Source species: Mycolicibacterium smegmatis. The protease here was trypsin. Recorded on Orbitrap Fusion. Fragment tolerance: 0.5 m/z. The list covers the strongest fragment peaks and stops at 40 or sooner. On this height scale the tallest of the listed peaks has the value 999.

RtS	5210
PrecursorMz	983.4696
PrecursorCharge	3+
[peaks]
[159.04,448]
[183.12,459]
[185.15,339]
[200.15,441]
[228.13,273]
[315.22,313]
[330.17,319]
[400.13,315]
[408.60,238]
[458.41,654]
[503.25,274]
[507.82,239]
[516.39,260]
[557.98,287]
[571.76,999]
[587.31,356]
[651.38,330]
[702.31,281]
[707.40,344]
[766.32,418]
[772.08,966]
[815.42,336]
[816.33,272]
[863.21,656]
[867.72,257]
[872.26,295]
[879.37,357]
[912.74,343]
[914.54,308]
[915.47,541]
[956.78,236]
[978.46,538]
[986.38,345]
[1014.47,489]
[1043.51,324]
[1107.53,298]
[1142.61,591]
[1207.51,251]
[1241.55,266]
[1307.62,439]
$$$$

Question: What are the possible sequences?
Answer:
1. HIDHPSEVVQVGDEVTVEVLDVDM(ox)DR, secure

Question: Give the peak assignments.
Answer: 571.76 [b_10++], 772.08 [b_14++], 458.41 [b_8++], 1142.61 [b_10+], 915.47 [b_8+], 978.46 [y_8+], 1014.47 [b_9+], 1307.62 [y_11+], 766.32 [y_6+], 879.37 [y_7+], 986.38 [b_18++], 707.40 [b_13++], 651.38 [y_5+], 1107.53 [y_9+], 872.26 [b_16++], 503.25 [b_4+], 1241.55 [b_11+], 507.82 [b_9++], 408.60 [b_7++]

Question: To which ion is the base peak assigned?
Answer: The signal at m/z 571.76 is annotated b_10++: the first 10 residues (HIDHPSEVVQ), charge 2+.

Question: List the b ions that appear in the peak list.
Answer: b4, b7, b8, b9, b10, b11, b13, b14, b16 and b18.

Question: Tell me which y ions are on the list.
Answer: y5, y6, y7, y8, y9 and y11.